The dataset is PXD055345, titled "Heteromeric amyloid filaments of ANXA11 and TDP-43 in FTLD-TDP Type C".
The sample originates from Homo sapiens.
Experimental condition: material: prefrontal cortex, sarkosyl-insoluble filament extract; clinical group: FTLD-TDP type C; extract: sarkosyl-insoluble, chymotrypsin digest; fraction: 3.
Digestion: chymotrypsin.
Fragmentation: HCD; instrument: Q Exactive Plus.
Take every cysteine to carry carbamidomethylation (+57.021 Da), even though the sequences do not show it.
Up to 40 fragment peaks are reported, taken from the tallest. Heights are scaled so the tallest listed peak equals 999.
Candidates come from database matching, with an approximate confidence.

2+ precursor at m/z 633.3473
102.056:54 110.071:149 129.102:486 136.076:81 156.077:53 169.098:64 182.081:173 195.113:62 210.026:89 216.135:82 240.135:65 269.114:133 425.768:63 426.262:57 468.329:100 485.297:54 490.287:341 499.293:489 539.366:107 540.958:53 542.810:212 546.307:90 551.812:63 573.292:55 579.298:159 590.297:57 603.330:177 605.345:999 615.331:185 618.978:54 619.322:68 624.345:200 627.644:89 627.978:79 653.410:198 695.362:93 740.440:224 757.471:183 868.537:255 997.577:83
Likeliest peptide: LRVVANSKESY
Conf.: 99%
Elemental formula: C55H92N16O18 | Calculated mass: 1264.6776 Da | Backbone bonds with an ion: 7 of 10 | Source protein: Large ribosomal subunit protein eL22 (RPL22, P35268) | Protein's organism: Homo sapiens | Residues whose order the peaks leave open: L1-V4
Annotation:
102.056 54 immonium E
110.071 149 n/a
129.102 486 n/a
136.076 81 immonium Y
156.077 53 n/a
169.098 64 n/a
182.081 173 y1+
195.113 62 n/a
210.026 89 n/a
216.135 82 internal-SK
240.135 65 n/a
269.114 133 y2+
425.768 63 b8-H2O++
426.262 57 b8-NH3++
468.329 100 b4+
485.297 54 n/a
490.287 341 b9-H2O++
499.293 489 b9++
539.366 107 b5+
540.958 53 n/a
542.810 212 b10++
546.307 90 n/a
551.812 63 n/a
573.292 55 n/a
579.298 159 n/a
590.297 57 n/a
603.330 177 n/a
605.345 999 n/a
615.331 185 n/a
618.978 54 n/a
619.322 68 n/a
624.345 200 precursor-H2O++
627.644 89 n/a
627.978 79 n/a
653.410 198 b6+
695.362 93 n/a
740.440 224 b7+
757.471 183 n/a
868.537 255 b8+
997.577 83 b9+